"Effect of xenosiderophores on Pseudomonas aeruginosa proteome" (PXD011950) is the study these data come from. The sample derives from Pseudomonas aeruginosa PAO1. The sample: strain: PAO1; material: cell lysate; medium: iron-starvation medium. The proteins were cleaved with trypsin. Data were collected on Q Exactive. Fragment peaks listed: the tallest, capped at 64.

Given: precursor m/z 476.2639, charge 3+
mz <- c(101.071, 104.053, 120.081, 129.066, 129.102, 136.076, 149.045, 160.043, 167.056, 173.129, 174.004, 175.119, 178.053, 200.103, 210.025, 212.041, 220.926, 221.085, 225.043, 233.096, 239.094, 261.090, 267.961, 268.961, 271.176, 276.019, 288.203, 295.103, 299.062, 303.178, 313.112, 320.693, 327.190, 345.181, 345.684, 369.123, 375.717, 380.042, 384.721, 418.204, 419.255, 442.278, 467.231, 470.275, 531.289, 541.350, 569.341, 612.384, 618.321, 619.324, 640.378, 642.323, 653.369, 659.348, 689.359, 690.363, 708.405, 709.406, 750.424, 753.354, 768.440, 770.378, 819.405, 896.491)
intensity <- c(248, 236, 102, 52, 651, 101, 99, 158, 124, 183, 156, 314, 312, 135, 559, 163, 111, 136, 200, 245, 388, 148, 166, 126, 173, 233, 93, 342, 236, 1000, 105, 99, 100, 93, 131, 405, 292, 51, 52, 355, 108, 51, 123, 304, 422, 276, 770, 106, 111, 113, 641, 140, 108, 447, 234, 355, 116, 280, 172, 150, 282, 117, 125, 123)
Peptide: IREAVAQQLDQR [99%]
Chemical formula: C59H103N21O20 | Calculated mass: 1425.7688 Da | Error: +0.7 ppm | From protein: DUF4136 domain-containing protein (PA4793, Q9HV15) | Precursor neutral mass: 1425.770 Da | Order taken from the database: I1-A4
Ion assignments: 303.178 -> y2, 569.341 -> b5, 640.378 -> b6, 659.348 -> y5, 531.289 -> y4, 418.204 -> y3, 175.119 -> y1, 470.275 -> b4, 375.717 -> b7-H2O++, 768.440 -> b7, 101.071 -> imm Q, 750.424 -> b7-H2O, 642.323 -> y5-NH3, 896.491 -> b8, 770.378 -> y6-NH3, 618.321 -> b11-NH3++, 612.384 -> a6, 320.693 -> b6++, 384.721 -> b7++, 442.278 -> a4